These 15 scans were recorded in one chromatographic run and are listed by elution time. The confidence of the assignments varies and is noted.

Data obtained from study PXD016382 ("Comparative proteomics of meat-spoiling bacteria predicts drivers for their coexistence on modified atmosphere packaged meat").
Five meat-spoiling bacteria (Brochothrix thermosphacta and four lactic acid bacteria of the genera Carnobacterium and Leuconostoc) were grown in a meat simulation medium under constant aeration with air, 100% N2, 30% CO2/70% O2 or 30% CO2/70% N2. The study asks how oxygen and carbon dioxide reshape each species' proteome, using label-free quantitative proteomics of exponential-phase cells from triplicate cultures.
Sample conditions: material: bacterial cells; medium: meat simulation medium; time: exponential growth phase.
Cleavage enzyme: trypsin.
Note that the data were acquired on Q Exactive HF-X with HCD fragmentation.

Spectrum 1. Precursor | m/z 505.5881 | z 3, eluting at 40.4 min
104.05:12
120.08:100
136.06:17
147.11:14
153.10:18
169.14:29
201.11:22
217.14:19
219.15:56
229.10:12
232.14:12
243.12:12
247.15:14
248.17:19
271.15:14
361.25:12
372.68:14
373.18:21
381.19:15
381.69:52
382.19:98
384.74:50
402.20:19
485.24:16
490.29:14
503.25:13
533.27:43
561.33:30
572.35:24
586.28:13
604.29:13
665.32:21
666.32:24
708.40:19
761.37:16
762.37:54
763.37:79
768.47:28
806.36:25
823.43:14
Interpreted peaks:
mz,ion
147.11,y1 +K
248.17,y2 +T
361.25,y3 +I
490.29,y4 +E
561.33,y5 +A
708.40,y6 +F
823.43,y7 +D
271.15,b2 +RN
402.20,b3 +M
503.25,b4 +T
604.29,b5 +T
806.36,b7 +SD
485.24,b4-18
243.12,b4-18^2+
586.28,b5-18
104.05,M immonium
120.08,F immonium
First choice: RNMTTSDFAEITK selected as M+1 [99%]

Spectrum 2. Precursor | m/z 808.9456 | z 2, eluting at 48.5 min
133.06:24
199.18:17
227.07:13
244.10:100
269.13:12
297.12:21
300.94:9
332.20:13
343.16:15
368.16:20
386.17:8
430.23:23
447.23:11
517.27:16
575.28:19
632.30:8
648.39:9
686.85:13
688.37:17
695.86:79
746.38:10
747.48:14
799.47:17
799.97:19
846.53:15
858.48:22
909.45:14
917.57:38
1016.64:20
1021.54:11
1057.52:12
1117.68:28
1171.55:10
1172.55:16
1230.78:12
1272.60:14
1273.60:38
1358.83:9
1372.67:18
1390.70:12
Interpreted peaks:
mz,ion
332.20,y4
447.23,y5 +N(deam)
575.28,y7 +GA
688.37,y8 +I
858.48,y10 +GI
1021.54,y11 +Y
1390.70,y15
695.86,y15^2+
686.85,y15-18^2+
199.18,a2
244.10,internal GAN(deam)
269.13,internal PGN
First choice: LIPGNTYGIIGAN(deam)GAGK [90%]

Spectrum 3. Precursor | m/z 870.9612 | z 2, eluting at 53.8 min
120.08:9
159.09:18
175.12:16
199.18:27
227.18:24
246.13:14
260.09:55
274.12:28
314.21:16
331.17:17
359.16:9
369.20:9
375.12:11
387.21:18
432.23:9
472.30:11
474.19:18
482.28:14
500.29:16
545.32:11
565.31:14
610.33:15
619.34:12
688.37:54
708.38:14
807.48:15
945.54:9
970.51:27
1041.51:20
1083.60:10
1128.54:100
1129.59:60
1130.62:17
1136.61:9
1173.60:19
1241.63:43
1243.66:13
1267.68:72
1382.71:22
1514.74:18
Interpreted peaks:
mz,ion
175.12,y1 +R
688.37,y6
1041.51,y10
1128.54,y11 +S
1241.63,y12 +L
1514.74,y14 +SW
227.18,b2 +IL
314.21,b3 +S
500.29,b4 +W
482.28,b4-18
199.18,a2
472.30,a4
246.13,internal SW-28
274.12,internal SW
369.20,internal LSW-18
387.21,internal LSW
159.09,W immonium
First choice: ILSWLSN(-nh3)GAQPSETVR [25%]; else ILSWLSNGAQ(-nh3)PSETVR [10%]
Positional isomers that this scan does not fully resolve.

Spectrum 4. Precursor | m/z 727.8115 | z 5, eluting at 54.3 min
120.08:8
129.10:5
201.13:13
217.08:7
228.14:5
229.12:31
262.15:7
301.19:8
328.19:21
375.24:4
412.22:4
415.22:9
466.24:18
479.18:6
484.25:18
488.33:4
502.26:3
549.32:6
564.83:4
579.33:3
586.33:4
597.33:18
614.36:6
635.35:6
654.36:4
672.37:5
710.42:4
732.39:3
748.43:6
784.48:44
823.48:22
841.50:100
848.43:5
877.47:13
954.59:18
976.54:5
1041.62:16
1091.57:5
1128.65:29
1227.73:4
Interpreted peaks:
mz,ion
301.19,y3 +PGK
823.48,y15^2+
549.32,y15^3+
228.14,b2 +VQ
129.10,y1-18
First choice: VQSGPDADIKPGNALPLSNIPEGTLIHNIELKPGK selected as M+2 [55%]

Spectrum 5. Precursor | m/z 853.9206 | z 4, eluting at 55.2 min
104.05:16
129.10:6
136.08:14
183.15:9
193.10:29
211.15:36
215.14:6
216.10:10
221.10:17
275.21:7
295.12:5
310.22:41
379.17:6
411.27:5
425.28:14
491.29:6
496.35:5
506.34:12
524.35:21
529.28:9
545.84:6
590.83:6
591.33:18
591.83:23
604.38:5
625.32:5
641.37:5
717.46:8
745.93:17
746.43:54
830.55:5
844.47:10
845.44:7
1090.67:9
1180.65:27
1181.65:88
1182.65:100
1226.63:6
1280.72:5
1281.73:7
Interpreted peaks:
mz,ion
275.21,y2 +KK
491.29,y4 +TD
604.38,y5 +I
717.46,y6 +L
830.55,y7 +I
1090.67,y9 +PY
545.84,y9^2+
221.10,b2 +GY
129.10,y1-18
193.10,a2
104.05,M immonium
136.08,Y immonium
First choice: GYMSQYMVTDNDKMEANLDNPYILITDKK selected as M+2 [45%]

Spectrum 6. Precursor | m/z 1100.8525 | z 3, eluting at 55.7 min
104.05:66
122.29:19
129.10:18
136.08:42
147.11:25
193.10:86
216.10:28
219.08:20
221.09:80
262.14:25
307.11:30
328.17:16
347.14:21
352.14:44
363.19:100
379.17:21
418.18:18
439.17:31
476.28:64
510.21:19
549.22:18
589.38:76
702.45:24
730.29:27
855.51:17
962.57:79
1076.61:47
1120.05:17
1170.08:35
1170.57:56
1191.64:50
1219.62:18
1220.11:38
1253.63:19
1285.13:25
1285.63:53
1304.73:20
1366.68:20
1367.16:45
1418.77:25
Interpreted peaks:
mz,ion
147.11,y1 +K
262.14,y2 +D
363.19,y3 +T
476.28,y4 +I
702.45,y6 +IL
962.57,y8 +PY
1076.61,y9 +N
1191.64,y10 +D
1304.73,y11 +L
1418.77,y12 +N
1120.05,y19^2+
1170.57,y20^2+ +T
1220.11,y21^2+ +V
1285.63,y22^2+ +M
1367.16,y23^2+ +Y
221.09,b2 +GY
352.14,b3 +M
439.17,b4 +S
730.29,b6 +QY
129.10,y1-18
549.22,b5-18
193.10,a2
216.10,internal SQ
219.08,internal MS
347.14,internal MSQ
379.17,internal SQY
510.21,internal YMSQ
104.05,M immonium
136.08,Y immonium
First choice: GYMSQYMVTDN(deam)DKM(ox)EANLDNPYILITDK selected as M+1 [55%]; else GYMSQYMVTDNDKM(ox)EANLDNPYILITDK selected as M+2 [30%]
Either deamidation, or the instrument picked a heavier isotope.

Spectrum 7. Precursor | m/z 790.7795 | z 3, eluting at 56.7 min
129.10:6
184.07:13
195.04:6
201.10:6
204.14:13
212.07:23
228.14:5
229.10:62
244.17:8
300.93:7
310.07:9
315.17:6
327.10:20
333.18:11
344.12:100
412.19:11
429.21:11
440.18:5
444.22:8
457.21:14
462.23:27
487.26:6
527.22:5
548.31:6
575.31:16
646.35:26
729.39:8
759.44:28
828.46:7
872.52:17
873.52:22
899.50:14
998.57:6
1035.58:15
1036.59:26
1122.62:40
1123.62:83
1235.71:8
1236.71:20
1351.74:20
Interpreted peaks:
mz,ion
244.17,y2 +PK
487.26,y5 +GGE
729.39,y7 +LE
828.46,y8 +V
899.50,y9 +A
998.57,y10 +V
129.10,y1-18
First choice: SKIIGIDLGTTNSAVAVLEGGEPK selected as M+1 [85%]

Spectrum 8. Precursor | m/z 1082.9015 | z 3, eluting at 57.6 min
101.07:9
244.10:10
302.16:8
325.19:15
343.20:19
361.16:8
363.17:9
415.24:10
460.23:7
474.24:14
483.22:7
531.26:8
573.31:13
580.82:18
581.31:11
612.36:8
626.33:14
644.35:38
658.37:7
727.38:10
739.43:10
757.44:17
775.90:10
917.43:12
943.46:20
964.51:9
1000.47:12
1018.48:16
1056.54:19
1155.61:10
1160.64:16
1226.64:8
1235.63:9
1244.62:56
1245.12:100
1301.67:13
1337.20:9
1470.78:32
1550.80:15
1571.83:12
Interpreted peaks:
mz,ion
612.36,y5
727.38,y6 +D
943.46,y8 +TD
1056.54,y9 +I
1155.61,y10 +V
1470.78,y13 +PFA
1571.83,y14 +T
1244.62,y24^2+
343.20,b3 +LTQ
474.24,b4 +M
573.31,b5 +V
644.35,b6 +A
757.44,b7 +I
1235.63,y24-18^2+
325.19,b3-18
626.33,b6-18
739.43,b7-18
244.10,internal DQ
302.16,internal MVA
361.16,internal TQM
415.24,internal MVAI
460.23,internal TQMV
101.07,Q immonium
1245.12,y24^2+ 13C
First choice: LTQMVAIPTTSGTGSEVTPFAVITDDQTHVK selected as M+2 [90%]

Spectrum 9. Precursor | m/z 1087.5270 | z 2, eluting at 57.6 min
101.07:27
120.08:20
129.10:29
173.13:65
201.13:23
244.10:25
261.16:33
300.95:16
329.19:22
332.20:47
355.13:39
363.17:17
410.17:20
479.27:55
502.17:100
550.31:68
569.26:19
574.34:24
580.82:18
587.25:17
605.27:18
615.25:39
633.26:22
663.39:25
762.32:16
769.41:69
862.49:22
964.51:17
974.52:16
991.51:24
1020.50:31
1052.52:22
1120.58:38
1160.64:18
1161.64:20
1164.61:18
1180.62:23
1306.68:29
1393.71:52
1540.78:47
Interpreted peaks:
mz,ion
261.16,y2 +NK
332.20,y3 +A
479.27,y4 +F
550.31,y5 +A
663.39,y6 +I
862.49,y8 +AQ
1120.58,y10 +EE
1306.68,y12 +SV
1393.71,y13 +S
1540.78,y14 +F
633.26,b6
129.10,y1-18
974.52,y9-17
355.13,b4-18
502.17,b5-18
569.26,b6-64
615.25,b6-18
762.32,b7-18
605.27,a6
244.10,internal GEG
101.07,Q immonium
120.08,F immonium
First choice: EGEGM(ox)IFSSVEEAQIAFANK selected as M+1 [99%]

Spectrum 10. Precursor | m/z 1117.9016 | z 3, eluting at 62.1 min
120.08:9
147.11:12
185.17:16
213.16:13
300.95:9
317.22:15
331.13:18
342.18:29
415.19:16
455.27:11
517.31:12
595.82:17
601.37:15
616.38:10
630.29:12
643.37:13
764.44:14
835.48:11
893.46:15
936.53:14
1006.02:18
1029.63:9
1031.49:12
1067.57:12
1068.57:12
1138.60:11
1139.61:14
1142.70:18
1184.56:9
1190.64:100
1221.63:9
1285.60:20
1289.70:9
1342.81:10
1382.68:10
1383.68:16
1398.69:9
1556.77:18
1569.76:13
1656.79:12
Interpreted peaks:
mz,ion
147.11,y1 +K
643.37,y6
893.46,y8 +SY
1190.64,y11 +PSI
595.82,y11^2+
1289.70,y12 +V
1569.76,y29^2+
213.16,b2 +LV
1398.69,b13
1031.49,b19^2+
185.17,a2
120.08,F immonium
First choice: LVESAGAEYLHIDVMDGNFVPSISYGPGWVK selected as M+1 [55%]

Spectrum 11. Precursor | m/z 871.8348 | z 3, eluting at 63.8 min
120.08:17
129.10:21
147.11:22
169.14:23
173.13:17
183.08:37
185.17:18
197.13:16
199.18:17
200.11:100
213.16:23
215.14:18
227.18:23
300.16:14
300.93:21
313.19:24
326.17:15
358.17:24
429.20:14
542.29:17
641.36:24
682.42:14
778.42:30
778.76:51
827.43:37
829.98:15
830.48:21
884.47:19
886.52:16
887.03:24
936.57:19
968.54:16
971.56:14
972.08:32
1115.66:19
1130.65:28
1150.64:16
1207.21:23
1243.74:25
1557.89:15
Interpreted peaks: nothing assigned
First choice: not identified

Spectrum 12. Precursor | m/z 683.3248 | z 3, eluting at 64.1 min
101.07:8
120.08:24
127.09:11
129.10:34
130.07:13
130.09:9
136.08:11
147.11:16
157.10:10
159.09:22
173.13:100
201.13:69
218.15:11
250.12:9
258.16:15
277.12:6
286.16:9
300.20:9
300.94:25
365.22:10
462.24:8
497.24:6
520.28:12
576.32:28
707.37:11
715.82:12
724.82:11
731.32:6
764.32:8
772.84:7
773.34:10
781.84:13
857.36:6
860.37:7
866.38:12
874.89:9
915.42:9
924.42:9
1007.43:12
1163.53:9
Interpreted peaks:
mz,ion
147.11,y1 +K
218.15,y2 +A
365.22,y3 +F
576.32,y5 +PN
707.37,y6 +M
860.37,y7 +E(al)
1007.43,y8 +F
1163.53,y10 +GV
724.82,y13^2+ +GPM
781.84,y14^2+ +N
874.89,y15^2+ +W
924.42,y16^2+ +V
201.13,b2 +TV
300.20,b3 +V
129.10,y1-18
130.09,y1-17
462.24,y4-17
715.82,y13-18^2+
772.84,y14-18^2+
773.34,y14-17^2+
866.38,y15-17^2+
915.42,y16-18^2+
173.13,a2
157.10,internal GV
258.16,internal VW-28
286.16,internal VW
120.08,F immonium
159.09,W immonium
First choice: TVVWNGPMGVFEMPNFAK with an aluminium ion in place of three protons (+23.958 Da) (unlocalised) [90%]

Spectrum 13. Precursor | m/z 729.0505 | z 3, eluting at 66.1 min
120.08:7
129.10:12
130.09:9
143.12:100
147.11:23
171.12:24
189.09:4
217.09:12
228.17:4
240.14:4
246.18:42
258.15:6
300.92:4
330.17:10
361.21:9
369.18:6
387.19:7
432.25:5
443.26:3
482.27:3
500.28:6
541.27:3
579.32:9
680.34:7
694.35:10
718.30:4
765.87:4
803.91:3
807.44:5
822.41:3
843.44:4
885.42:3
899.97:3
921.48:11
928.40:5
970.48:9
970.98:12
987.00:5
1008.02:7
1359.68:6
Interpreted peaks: nothing assigned
First choice: unknown

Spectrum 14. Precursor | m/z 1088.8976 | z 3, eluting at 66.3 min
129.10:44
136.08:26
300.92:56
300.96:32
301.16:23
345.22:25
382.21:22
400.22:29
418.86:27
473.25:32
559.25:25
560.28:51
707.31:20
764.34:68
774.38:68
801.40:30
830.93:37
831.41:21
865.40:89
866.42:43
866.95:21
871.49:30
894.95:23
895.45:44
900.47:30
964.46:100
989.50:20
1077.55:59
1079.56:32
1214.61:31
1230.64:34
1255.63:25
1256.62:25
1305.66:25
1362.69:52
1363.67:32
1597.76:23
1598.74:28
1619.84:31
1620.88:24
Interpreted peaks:
mz,ion
473.25,y4
560.28,y5 +S
707.31,y6 +M(ox)
764.34,y7 +G
865.40,y8 +T
964.46,y9 +V
1077.55,y10 +I
1305.66,y12 +DL
1362.69,y13 +G
559.25,b6
1255.63,b13
774.38,b15^2+ +YE
830.93,b16^2+ +L
866.42,b17^2+ +A
894.95,b18^2+ +G
900.47,y9-64
895.45,b10-17
136.08,Y immonium
First choice: DLGAAMGAKPETLYELAGIGDLIVTGM(ox)SPNSR selected as M+1 [90%]

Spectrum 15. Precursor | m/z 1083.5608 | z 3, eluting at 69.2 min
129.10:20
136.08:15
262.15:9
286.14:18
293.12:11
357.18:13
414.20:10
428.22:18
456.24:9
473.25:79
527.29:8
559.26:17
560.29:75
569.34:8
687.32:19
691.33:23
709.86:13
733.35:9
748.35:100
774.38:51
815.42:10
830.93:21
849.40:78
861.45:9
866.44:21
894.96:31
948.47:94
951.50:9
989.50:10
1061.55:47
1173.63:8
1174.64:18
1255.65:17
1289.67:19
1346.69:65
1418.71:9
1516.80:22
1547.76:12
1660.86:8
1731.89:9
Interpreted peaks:
mz,ion
262.15,y2 +SR
473.25,y4 +PN
560.29,y5 +S
691.33,y6 +M
748.35,y7 +G
849.40,y8 +T
948.47,y9 +V
1061.55,y10 +I
1174.64,y11 +L
1289.67,y12 +D
1346.69,y13 +G
1516.80,y15 +GI
286.14,b3 +DLG
357.18,b4 +A
428.22,b5 +A
559.26,b6 +M
687.32,b8 +GA
815.42,b9 +K
1255.65,b13
1418.71,b14 +Y
709.86,b14^2+
1547.76,b15 +E
774.38,b15^2+
830.93,b16^2+ +L
1731.89,b17 +A
866.44,b17^2+
894.96,b18^2+ +G
951.50,b19^2+ +I
293.12,internal YE
733.35,internal PETLYE
136.08,Y immonium
First choice: DLGAAMGAKPETLYELAGIGDLIVTGMSPNSR selected as M+1 [99%]